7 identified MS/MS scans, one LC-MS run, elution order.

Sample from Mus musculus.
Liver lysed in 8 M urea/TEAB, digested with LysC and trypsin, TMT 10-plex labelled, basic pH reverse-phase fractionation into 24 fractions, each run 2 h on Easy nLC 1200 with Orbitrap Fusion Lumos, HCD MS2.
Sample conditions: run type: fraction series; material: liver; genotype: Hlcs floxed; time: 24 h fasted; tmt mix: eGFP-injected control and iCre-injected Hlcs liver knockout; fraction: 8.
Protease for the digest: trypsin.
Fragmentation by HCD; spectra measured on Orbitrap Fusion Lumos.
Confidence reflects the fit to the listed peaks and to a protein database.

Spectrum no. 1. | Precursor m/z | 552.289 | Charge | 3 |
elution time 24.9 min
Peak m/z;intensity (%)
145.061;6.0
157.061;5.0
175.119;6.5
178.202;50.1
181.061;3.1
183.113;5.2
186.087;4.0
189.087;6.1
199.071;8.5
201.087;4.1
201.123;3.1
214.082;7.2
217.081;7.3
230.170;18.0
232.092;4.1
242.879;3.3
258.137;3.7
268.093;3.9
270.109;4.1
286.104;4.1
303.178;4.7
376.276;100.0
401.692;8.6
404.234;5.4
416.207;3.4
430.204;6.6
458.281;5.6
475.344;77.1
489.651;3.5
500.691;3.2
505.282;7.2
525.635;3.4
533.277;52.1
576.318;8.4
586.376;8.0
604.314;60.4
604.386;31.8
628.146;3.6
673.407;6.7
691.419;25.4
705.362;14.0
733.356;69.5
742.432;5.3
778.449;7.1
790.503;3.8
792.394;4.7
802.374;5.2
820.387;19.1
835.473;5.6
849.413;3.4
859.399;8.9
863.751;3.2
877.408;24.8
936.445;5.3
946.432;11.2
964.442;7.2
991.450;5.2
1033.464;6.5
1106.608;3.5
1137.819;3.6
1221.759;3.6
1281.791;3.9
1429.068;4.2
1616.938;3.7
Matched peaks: 376.276 -> y1 | 475.344 -> y2 | 733.356 -> b5 | 604.314 -> b4 | 533.277 -> b3 | 604.386 -> y3 | 691.419 -> y4 | 877.408 -> b7 | 820.387 -> b6 | 230.170 -> cleaved tag | 705.362 -> a5 | 946.432 -> b8-H2O | 859.399 -> b7-H2O | 199.071 -> internal SE-H2O | 576.318 -> a4 | 586.376 -> y3-H2O | 217.081 -> internal SE | 964.442 -> b8 | 505.282 -> a3 | 214.082 -> internal SGS-H2O | 778.449 -> y5 | 673.407 -> y4-H2O | 1033.464 -> b9-H2O | 189.087 -> internal SE-CO | 145.061 -> internal SG | 835.473 -> y6 | 404.234 -> b2 | 936.445 -> a8 | 802.374 -> b6-H2O | 792.394 -> a6 | 232.092 -> internal SGS | 201.087 -> internal EA | 849.413 -> a7
Shortlist:
  (tmt)-SSEAESGSSEVK(tmt) [0.99]

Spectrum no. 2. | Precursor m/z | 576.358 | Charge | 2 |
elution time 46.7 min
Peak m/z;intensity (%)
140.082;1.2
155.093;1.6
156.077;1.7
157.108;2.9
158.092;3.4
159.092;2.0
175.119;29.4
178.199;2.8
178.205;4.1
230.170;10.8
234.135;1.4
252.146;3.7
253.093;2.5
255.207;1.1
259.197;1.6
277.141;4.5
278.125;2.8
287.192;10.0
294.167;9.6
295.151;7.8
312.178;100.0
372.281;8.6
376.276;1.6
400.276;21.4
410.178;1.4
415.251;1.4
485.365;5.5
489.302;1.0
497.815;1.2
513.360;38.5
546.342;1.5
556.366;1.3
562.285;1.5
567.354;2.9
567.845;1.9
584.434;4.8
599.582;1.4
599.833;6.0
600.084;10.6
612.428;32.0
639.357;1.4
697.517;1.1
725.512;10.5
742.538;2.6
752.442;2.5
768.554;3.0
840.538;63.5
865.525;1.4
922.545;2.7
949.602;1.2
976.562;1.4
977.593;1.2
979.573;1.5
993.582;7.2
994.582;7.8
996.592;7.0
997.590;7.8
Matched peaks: 312.178 -> y2 | 840.538 -> b6 | 513.360 -> b3 | 612.428 -> b4 | 175.119 -> y1 | 400.276 -> b2 | 230.170 -> cleaved tag | 725.512 -> b5 | 287.192 -> b1 | 294.167 -> y2-H2O | 372.281 -> a2 | 295.151 -> y2-NH3 | 485.365 -> a3 | 584.434 -> a4 | 158.092 -> y1-NH3 | 157.108 -> y1-H2O | 567.354 -> parent-H2O++ | 253.093 -> internal DH | 752.442 -> y6 | 567.845 -> parent-NH3++ | 259.197 -> a1 | 865.525 -> y7 | 639.357 -> y5 | 410.178 -> y3-NH3 | 949.602 -> a7 | 977.593 -> b7 | 697.517 -> a5 | 489.302 -> b7++
Shortlist:
  (tmt)-GLLVIDHR [0.99]

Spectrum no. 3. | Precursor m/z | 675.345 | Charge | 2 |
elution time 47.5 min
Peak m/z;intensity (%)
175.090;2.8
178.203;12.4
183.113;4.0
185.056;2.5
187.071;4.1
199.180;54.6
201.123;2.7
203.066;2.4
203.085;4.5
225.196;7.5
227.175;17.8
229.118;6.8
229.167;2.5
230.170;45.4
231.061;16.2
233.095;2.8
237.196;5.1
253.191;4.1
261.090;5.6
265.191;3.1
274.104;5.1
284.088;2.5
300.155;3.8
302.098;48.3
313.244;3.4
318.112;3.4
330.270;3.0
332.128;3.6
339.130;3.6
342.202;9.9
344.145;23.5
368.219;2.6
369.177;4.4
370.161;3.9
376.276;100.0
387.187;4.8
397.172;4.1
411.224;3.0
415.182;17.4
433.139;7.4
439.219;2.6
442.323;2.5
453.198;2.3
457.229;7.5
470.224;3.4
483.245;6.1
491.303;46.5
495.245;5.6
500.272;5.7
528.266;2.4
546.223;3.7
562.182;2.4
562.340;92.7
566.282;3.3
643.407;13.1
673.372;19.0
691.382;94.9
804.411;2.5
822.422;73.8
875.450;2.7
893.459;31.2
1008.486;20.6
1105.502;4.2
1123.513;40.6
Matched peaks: 376.276 -> y1 | 691.382 -> y4 | 562.340 -> y3 | 822.422 -> y5 | 199.180 -> a2 | 302.098 -> internal DDA | 491.303 -> y2 | 230.170 -> cleaved tag | 1123.513 -> y8 | 893.459 -> y6 | 344.145 -> internal LDD | 1008.486 -> y7 | 673.372 -> y4-H2O | 227.175 -> b2 | 415.182 -> internal LDDA | 231.061 -> internal DD | 342.202 -> b3 | 457.229 -> b4 | 433.139 -> internal DDAM | 229.118 -> internal LD | 500.272 -> a5 | 261.090 -> internal ME | 203.085 -> internal AM | 1105.502 -> y8-H2O | 187.071 -> internal DA | 332.128 -> internal AME | 318.112 -> internal DAM | 175.090 -> internal AM-CO | 233.095 -> internal ME-CO | 201.123 -> internal LD-CO | 875.450 -> y6-H2O | 439.219 -> b4-H2O | 804.411 -> y5-H2O | 203.066 -> internal DD-CO | 528.266 -> b5
Shortlist:
  LLDDAMEADK(tmt) [0.99]

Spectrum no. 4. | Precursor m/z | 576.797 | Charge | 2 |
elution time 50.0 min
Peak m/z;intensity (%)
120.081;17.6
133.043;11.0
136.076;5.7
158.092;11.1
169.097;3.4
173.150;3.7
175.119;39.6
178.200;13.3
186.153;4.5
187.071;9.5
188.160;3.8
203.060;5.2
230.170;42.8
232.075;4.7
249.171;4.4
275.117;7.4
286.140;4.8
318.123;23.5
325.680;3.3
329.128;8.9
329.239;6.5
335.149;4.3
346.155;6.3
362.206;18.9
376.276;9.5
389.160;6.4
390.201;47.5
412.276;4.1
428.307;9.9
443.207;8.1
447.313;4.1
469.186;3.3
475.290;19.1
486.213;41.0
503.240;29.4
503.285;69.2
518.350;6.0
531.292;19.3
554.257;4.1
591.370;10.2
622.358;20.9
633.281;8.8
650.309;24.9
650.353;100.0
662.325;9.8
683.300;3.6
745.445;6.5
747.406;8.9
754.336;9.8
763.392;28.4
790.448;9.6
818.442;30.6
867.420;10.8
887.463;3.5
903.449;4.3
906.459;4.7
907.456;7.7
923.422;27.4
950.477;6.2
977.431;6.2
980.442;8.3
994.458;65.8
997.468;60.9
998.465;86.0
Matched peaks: 650.353 -> b3 | 503.285 -> b2 | 390.201 -> b1 | 230.170 -> cleaved tag | 486.213 -> y4-NH3 | 175.119 -> y1 | 818.442 -> b5 | 503.240 -> y4 | 763.392 -> y6 | 650.309 -> y5 | 318.123 -> y2-NH3 | 622.358 -> a3 | 475.290 -> a2 | 362.206 -> a1 | 120.081 -> imm. F | 158.092 -> y1-NH3 | 133.043 -> imm. C(cam) | 790.448 -> a5 | 329.128 -> internal PAC(cam) | 747.406 -> b4 | 633.281 -> y5-NH3 | 389.160 -> y3-NH3 | 232.075 -> internal AC(cam) | 335.149 -> y2 | 169.097 -> internal PA
Shortlist:
  (tmt)-C(cam)LFPAC(cam)R [0.99]

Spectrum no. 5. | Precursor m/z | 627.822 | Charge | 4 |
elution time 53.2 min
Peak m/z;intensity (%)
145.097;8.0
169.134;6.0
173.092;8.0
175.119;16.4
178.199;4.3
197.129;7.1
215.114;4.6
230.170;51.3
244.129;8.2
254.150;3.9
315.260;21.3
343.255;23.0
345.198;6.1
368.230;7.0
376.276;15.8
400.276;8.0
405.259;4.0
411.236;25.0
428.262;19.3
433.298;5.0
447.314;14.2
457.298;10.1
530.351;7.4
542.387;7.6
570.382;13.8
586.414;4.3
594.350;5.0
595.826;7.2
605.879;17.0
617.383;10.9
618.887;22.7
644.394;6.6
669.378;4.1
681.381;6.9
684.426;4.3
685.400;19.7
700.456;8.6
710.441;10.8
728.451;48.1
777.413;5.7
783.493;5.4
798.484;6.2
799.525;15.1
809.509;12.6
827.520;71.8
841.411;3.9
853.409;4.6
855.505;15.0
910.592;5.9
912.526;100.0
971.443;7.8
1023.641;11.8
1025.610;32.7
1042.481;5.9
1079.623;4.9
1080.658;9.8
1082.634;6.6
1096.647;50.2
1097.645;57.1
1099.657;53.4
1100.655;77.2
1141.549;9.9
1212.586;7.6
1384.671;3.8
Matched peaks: 230.170 -> cleaved tag | 376.276 -> y1 | 447.314 -> y2 | 617.383 -> y4-CH4SO | 244.129 -> b3 | 173.092 -> b2 | 145.097 -> a2 | 530.351 -> y3-CH4SO | 681.381 -> y4 | 777.413 -> y5-CH4SO | 594.350 -> y3 | 841.411 -> y5 | 1384.671 -> b13
Shortlist:
  TAAVALQEEREDAVALC(cam)SM(ox)AK(tmt) [0.90]

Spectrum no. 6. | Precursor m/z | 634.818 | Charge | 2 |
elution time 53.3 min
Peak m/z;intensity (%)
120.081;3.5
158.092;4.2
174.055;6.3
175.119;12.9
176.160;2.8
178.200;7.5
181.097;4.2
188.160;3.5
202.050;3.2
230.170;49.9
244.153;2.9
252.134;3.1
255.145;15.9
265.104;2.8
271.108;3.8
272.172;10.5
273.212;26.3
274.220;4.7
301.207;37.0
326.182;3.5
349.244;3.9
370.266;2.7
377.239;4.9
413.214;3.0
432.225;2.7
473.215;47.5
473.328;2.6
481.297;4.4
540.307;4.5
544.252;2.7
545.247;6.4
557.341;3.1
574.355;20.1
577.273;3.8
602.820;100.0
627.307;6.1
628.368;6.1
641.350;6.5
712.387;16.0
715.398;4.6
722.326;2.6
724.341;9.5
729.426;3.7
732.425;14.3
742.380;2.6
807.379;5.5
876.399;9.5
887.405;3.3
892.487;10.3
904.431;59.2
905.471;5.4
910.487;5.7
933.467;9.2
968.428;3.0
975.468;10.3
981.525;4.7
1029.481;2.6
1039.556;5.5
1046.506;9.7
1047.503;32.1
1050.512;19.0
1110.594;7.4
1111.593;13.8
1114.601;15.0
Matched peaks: 602.820 -> parent-CH4SO++ | 904.431 -> y7-CH4SO | 230.170 -> cleaved tag | 473.215 -> y3-NH3 | 301.207 -> b1 | 273.212 -> a1 | 255.145 -> y2-NH3 | 175.119 -> y1 | 272.172 -> y2 | 724.341 -> y5 | 933.467 -> b6-CH4SO | 628.368 -> b4-CH4SO | 807.379 -> y6-CH4SO | 715.398 -> b5-CH4SO | 481.297 -> b3-CH4SO | 158.092 -> y1-NH3 | 577.273 -> y4 | 120.081 -> imm. F | 968.428 -> y7 | 370.266 -> a2
Shortlist:
  (tmt)-APM(ox)FSW(diox)PR [0.90]

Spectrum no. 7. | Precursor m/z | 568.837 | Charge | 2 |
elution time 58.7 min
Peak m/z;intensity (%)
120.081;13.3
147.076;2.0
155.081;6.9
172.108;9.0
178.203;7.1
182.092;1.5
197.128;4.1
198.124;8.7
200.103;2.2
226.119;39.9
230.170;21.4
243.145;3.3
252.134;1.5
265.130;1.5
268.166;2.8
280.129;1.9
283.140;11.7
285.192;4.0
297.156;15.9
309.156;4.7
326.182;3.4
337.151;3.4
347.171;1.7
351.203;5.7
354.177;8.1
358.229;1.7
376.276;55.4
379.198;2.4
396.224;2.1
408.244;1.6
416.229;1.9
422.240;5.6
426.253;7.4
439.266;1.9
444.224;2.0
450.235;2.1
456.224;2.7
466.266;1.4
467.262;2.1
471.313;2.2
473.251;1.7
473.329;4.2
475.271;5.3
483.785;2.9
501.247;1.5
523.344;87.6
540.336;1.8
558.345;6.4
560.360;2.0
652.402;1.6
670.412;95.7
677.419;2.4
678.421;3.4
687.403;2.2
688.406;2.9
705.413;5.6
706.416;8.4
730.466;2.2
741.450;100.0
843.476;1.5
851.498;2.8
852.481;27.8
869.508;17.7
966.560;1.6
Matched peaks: 741.450 -> y4 | 670.412 -> y3 | 523.344 -> y2 | 376.276 -> y1 | 226.119 -> internal PQ | 852.481 -> y5-NH3 | 230.170 -> cleaved tag | 869.508 -> y5 | 297.156 -> internal PQA | 120.081 -> imm. F | 283.140 -> internal GPQ | 172.108 -> internal QA-CO | 198.124 -> internal PQ-CO | 354.177 -> internal GPQA | 155.081 -> internal GP | 475.271 -> y6-NH3++ | 483.785 -> y6++ | 268.166 -> b3 | 379.198 -> b4-NH3 | 200.103 -> internal QA | 450.235 -> b5-NH3 | 467.262 -> b5 | 396.224 -> b4 | 444.224 -> internal PQAF | 439.266 -> a5 | 347.171 -> internal QAF | 966.560 -> y6 | 652.402 -> y3-H2O
Shortlist:
  LGPQAFFK(tmt) [0.99]